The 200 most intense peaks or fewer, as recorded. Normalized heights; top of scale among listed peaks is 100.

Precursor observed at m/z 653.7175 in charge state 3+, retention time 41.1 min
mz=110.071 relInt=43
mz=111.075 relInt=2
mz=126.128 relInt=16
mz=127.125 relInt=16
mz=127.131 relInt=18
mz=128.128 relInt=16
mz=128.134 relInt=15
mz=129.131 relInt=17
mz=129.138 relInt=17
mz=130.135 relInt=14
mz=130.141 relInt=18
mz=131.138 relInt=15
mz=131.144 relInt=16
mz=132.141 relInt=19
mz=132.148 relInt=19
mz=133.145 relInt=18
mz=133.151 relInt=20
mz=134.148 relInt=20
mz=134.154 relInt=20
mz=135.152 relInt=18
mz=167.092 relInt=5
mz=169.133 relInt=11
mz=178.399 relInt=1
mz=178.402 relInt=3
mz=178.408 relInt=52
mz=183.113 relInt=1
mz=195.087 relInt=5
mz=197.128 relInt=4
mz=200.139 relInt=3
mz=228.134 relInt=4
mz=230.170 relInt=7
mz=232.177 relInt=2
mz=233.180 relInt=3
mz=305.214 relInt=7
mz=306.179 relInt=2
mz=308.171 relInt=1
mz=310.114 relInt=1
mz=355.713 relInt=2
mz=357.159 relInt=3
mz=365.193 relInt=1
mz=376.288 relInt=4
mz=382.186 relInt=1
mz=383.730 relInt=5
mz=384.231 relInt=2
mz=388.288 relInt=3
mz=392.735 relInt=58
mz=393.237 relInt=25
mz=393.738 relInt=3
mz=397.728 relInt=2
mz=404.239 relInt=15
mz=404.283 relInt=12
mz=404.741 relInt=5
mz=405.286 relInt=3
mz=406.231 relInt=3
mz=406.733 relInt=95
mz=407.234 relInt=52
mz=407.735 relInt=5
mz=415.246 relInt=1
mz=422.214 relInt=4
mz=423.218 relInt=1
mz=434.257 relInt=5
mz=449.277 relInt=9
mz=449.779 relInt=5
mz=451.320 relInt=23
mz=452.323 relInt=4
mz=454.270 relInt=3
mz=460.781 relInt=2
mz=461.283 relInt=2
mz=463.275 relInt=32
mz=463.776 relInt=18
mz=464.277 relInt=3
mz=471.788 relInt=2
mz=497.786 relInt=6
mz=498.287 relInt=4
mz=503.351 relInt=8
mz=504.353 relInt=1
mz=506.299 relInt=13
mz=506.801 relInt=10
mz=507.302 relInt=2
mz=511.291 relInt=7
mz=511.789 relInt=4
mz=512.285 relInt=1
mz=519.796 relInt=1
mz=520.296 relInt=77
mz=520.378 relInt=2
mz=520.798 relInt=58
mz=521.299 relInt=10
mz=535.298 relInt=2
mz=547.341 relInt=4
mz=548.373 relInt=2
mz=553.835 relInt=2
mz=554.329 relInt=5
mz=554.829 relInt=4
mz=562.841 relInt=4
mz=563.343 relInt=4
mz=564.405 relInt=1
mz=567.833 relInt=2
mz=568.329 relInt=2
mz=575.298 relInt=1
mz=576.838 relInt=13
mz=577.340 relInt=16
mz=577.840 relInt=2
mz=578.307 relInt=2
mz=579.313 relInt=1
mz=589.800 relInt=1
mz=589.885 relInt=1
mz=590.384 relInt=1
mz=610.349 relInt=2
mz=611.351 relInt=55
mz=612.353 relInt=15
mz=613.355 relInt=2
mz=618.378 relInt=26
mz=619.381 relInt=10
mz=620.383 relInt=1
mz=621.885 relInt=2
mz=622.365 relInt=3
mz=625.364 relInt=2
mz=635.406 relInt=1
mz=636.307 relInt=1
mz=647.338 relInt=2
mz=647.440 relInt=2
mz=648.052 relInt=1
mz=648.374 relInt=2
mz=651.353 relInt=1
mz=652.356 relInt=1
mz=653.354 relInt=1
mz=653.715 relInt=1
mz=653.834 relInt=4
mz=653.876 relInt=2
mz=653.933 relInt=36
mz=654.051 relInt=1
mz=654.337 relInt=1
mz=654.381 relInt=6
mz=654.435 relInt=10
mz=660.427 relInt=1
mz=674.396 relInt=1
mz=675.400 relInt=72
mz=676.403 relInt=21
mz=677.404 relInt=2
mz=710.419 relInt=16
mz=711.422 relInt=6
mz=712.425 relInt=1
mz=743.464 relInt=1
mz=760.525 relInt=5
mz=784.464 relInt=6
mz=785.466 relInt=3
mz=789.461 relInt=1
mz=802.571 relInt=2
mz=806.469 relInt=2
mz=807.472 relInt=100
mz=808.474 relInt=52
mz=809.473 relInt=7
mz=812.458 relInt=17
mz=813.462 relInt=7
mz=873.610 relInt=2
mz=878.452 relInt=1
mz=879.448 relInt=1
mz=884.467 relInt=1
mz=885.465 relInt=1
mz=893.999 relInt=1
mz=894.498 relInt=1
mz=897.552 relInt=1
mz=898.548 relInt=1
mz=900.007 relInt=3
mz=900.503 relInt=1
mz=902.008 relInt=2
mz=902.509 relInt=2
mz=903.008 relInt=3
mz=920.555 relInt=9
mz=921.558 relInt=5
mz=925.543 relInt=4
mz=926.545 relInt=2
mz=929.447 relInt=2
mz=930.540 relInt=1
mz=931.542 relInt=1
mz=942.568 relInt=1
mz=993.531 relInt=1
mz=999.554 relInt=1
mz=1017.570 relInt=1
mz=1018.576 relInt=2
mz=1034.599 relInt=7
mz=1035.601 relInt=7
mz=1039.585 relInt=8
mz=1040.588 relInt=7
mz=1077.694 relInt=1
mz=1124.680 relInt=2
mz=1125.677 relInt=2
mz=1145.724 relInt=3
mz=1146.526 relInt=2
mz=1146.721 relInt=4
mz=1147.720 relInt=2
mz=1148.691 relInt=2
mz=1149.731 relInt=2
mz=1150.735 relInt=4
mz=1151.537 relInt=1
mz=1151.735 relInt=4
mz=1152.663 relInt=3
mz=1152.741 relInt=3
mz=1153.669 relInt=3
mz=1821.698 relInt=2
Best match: [TMTpro]-VVDGHLNLPVC[Carbamidomethyl]K[TMTpro] [confident]
Modifications: a TMTpro tag on the N-terminus, carbamidomethylation on C11 and a TMTpro tag on K12
Precursor error: +1.9 ppm
Intensity explained: 77%
Bond coverage: 11 of 11
Organism: Homo sapiens
Neutral mass: 1958.131 Da
Peak assignments:
  451.320 y1
  611.351 y2
  306.179 y2^2+
  710.419 y3
  355.713 y3^2+
  807.472 y4
  404.239 y4^2+
  920.555 y5
  460.781 y5^2+
  1034.599 y6
  404.283 b1
  503.351 b2
  618.378 b3
  675.400 b4
  812.458 b5
  406.733 b5^2+
  925.543 b6
  463.275 b6^2+
  1039.585 b7
  520.296 b7^2+
  1152.663 b8
  576.838 b8^2+
  625.364 b9^2+
  789.461 y4-18
  1017.570 y6-17
  397.728 b5-18^2+
  454.270 b6-18^2+
  511.291 b7-18^2+
  567.833 b8-18^2+
  568.329 b8-17^2+
  376.288 a1
  784.464 a5
  897.552 a6
  1124.680 a8
  653.715 precursor^3+
  167.092 internal GH-28
  169.133 internal PV-28
  195.087 internal GH
  197.128 internal PV
  200.139 internal LN-28
  228.134 internal LN
  308.171 internal GHL
  310.114 internal DGH
  357.159 internal PVC[Carbamidomethyl]
  365.193 internal HLN
  422.214 internal GHLN
  110.071 immonium H
  305.214 whole tag
  126.128 tag reporter
  127.125 tag reporter
  127.131 tag reporter
  128.128 tag reporter
  128.134 tag reporter
  129.131 tag reporter
  129.138 tag reporter
  130.135 tag reporter
  130.141 tag reporter
  131.138 tag reporter
  131.144 tag reporter
  132.141 tag reporter
  132.148 tag reporter
  133.145 tag reporter
  133.151 tag reporter
  134.148 tag reporter
  134.154 tag reporter
  135.152 tag reporter
  111.075 immonium H iso1
  404.741 y4^2+ iso1
  405.286 b1 iso1
  407.234 b5^2+ iso1
  407.735 b5^2+ iso2
  423.218 internal GHLN iso1
  452.323 y1 iso1
  461.283 y5^2+ iso1
  463.776 b6^2+ iso1
  464.277 b6^2+ iso2
  504.353 b2 iso1
  511.789 b7-18^2+ iso1
  520.798 b7^2+ iso1
  521.299 b7^2+ iso2
  577.340 b8^2+ iso1
  577.840 b8^2+ iso2
  612.353 y2 iso1
  613.355 y2 iso2
  619.381 b3 iso1
  620.383 b3 iso2
  676.403 b4 iso1
  677.404 b4 iso2
  711.422 y3 iso1
  712.425 y3 iso2
  785.466 a5 iso1
  808.474 y4 iso1
  809.473 y4 iso2
  813.462 b5 iso1
  898.548 a6 iso1
  921.558 y5 iso1
  926.545 b6 iso1
  1035.601 y6 iso1
  1040.588 b7 iso1
  1125.677 a8 iso1
  1153.669 b8 iso1

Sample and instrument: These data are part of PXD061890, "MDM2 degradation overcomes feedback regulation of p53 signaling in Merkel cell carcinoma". Species of origin: Homo sapiens. Cells lysed in 8 M urea/EPPS, reduced (TCEP), alkylated (iodoacetamide), methanol-chloroform precipitated, trypsin digested, TMT labelled and fractionated; analysed on Orbitrap Fusion Lumos. Proteolytic enzyme: trypsin. Instrument: Orbitrap Fusion Lumos, HCD.